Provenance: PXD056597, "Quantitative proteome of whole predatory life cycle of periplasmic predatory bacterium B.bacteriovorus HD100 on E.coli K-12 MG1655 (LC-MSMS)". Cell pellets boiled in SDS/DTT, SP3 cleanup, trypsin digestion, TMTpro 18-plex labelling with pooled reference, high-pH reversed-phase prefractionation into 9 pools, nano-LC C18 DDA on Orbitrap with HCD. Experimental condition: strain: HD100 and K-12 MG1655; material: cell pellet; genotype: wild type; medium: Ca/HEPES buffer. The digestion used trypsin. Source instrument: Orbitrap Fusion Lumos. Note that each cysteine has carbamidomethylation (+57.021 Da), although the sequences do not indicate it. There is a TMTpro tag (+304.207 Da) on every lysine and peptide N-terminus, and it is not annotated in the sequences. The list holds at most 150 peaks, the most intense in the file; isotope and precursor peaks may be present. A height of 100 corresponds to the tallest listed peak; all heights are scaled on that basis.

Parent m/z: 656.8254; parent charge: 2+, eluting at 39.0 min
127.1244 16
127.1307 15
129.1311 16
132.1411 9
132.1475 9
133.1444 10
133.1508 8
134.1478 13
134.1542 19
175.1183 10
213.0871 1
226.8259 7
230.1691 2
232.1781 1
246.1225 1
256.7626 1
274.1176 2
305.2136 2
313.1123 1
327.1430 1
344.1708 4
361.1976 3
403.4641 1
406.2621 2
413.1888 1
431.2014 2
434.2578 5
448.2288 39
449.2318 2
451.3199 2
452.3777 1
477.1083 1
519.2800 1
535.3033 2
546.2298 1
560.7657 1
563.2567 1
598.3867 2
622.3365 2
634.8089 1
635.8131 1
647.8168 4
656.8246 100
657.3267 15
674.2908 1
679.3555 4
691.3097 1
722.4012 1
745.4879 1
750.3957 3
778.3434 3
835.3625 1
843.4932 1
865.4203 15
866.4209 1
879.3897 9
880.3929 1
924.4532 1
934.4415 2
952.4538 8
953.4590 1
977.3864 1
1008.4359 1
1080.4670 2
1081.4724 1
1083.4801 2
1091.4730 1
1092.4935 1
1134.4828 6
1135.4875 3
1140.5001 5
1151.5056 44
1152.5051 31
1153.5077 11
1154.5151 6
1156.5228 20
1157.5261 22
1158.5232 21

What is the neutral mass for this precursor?
Subtract 1.00728 from the m/z and multiply the result by 2: 1311.636 Da.

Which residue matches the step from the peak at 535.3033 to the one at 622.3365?
A difference of 87.0332 is observed; it matches serine (S), residue mass 87.0320.

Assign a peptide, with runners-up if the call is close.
{"ETSGADSWR": "99%"}

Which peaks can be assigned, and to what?
reporter ion at 127.12; reporter ion at 127.13; reporter ion at 129.13; reporter ion at 132.14; reporter ion at 132.15; reporter ion at 133.14; reporter ion at 133.15; reporter ion at 134.15; reporter ion at 134.15; y1 at 175.12; int. SW-CO at 246.12; int. SW at 274.12; cleaved tag at 305.21; y2-NH3 at 344.17; y2 at 361.20; a1 at 406.26; y3-NH3 at 431.20; b1 at 434.26; y3 at 448.23; y3 13C at 449.23; b2 at 535.30; y4-NH3 at 546.23; y4 at 563.26; b3 at 622.34; p-H2O++ at 647.82; p++ at 656.82; p++ 13C at 657.33; y6-NH3 at 674.29; b4 at 679.36; y6 at 691.31; a5 at 722.40; b5 at 750.40; y7 at 778.34; b6 at 865.42; b6 13C at 866.42; y8 at 879.39; y8 13C at 880.39; a7 at 924.45; b7-H2O at 934.44; b7 at 952.45; b7 13C at 953.46

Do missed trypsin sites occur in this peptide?
No site was missed.

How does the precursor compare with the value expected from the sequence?
Calculation gives m/z 656.8263, hence an error of -1.3 ppm.

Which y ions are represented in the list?
y1, y2, y3, y4, y6, y7 and y8.